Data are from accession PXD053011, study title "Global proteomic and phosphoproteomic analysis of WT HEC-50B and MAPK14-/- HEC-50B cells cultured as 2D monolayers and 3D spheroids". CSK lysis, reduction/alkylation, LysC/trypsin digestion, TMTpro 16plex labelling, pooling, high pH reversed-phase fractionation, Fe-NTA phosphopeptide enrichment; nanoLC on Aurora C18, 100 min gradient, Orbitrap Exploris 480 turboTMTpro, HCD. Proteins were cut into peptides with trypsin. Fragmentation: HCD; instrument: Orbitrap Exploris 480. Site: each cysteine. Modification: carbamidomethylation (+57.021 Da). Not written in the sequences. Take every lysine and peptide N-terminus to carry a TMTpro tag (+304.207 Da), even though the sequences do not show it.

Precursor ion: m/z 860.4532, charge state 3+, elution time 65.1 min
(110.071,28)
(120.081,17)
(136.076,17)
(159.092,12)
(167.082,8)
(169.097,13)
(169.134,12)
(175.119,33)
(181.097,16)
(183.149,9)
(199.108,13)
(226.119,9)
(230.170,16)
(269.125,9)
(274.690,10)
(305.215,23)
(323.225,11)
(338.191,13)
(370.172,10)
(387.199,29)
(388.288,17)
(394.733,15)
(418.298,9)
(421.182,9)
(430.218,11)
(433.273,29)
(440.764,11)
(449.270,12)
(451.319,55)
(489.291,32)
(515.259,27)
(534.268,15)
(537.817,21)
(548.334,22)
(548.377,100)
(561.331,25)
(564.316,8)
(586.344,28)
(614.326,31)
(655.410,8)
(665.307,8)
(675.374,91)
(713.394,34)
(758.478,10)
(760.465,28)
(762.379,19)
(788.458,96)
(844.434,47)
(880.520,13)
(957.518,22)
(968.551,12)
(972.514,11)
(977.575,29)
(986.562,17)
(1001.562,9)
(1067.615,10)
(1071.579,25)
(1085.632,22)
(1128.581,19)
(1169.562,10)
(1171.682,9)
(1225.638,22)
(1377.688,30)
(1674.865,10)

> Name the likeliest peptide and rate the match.
QMS(+79.97)EPIVPAAPPPPQGFK [strong]

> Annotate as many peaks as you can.
451.32	y1 +K
655.41	y3 +GF
880.52	y5 +PQ
440.76	y5^2
977.58	y6 +P
489.29	y6^2
537.82	y7^2 +P
1171.68	y8 +P
586.34	y8^2
433.27	b1 +Q
564.32	b2 +M
1169.56	b7
762.38	b4-H3PO4
972.51	b6-H3PO4
1071.58	b7-H3PO4
120.08	immonium F
305.22	whole tag

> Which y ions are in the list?
y1, y3, y5, y6, y7 and y8.

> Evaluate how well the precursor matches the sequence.
Calculated m/z: 860.4578; error: -5.3 ppm.

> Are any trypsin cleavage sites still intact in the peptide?
Zero.